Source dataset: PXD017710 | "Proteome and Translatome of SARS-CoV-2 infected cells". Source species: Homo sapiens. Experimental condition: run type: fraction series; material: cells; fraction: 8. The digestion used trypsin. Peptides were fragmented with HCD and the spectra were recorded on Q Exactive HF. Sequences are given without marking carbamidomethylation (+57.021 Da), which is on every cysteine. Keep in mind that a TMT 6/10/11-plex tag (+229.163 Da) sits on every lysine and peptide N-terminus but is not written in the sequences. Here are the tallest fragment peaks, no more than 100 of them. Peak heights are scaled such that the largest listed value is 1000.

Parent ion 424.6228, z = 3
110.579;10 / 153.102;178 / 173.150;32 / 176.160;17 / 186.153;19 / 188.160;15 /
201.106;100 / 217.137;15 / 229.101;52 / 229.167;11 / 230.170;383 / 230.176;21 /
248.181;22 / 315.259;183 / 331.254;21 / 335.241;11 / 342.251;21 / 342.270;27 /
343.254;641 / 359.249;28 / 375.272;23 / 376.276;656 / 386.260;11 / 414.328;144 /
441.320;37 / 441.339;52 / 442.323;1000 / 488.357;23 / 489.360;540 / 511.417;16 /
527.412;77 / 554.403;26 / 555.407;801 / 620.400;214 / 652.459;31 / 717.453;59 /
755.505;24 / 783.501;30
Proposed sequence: LVLPMIK (confident)
Modified residues: only the fixed ones
Chemical formula: C55[13C]8H112N10[15N]2O12S
Precursor mass error: +1.0 ppm
Matched intensity: 89%
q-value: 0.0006
Protein: Importin-5 (IPO5, O00410)
Order not shown by the fragments: none
Identified fragments: 201.106 [internal PM-CO], 229.101 [internal PM], 230.170 [tag ion], 315.259 [a1], 343.254 [b1], 359.249 [y1-NH3], 376.276 [y1], 414.328 [a2], 442.323 [b2], 489.360 [y2], 527.412 [a3], 555.407 [b3], 620.400 [y3], 652.459 [b4], 717.453 [y4], 755.505 [a5], 783.501 [b5]